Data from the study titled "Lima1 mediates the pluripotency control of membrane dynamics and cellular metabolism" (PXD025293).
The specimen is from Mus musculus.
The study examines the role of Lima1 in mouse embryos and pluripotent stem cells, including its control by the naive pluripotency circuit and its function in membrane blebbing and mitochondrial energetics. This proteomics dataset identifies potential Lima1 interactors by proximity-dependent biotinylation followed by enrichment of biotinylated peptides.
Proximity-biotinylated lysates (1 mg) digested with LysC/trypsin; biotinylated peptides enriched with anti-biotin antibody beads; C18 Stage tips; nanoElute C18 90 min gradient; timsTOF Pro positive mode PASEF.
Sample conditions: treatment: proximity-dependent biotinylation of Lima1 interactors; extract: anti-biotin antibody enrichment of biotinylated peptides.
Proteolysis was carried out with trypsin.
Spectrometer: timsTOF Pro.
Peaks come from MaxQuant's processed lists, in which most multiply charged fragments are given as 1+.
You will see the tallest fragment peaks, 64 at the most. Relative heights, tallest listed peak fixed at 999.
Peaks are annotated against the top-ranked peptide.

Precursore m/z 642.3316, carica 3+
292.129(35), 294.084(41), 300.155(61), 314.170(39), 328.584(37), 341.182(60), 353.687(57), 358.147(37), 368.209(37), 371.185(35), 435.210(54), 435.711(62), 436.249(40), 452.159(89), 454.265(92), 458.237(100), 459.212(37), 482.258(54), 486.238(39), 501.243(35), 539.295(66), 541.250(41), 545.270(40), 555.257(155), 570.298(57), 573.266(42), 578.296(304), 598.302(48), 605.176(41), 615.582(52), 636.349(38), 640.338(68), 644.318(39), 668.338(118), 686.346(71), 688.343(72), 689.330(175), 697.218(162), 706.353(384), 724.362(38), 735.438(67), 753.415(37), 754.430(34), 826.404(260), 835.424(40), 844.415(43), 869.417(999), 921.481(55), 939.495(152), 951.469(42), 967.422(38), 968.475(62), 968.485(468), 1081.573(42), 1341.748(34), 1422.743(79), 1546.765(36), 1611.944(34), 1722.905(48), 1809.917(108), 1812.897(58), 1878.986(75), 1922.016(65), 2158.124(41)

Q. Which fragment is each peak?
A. 578.30 y5; 706.35 y6 +Q; 353.69 y6++; 869.42 y7 +Y; 435.21 y7++; 968.49 y8 +V; 1081.57 y9 +I; 300.16 b3 +ADL; 486.24 b4 +W; 573.27 b5 +S; 686.35 b6 +I; 844.42 b8 +GT; 688.34 y6-H2O; 689.33 y6-NH3; 951.47 y8-NH3; 1422.74 y13-NH3; 555.26 b5-H2O; 668.34 b6-H2O; 826.40 b8-H2O; 939.50 b9-H2O; 458.24 a4; 545.27 a5; 292.13 int(YQ); 452.16 int(YQC[Carbamidomethyl])

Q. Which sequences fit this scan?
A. ADLWSIGTIVYQC[Carbamidomethyl]LTGK
Conf.: 99%
Competing matches: n/a

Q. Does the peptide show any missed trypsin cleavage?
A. It has none.

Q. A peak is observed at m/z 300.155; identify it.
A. The annotation at m/z 300.155 is b3, which stands for the first 3 residues (ADL), charge 1+.

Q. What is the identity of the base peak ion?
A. The ion y7 accounts for m/z 869.417: the last 7 residues (YQCLTGK), charge 1+.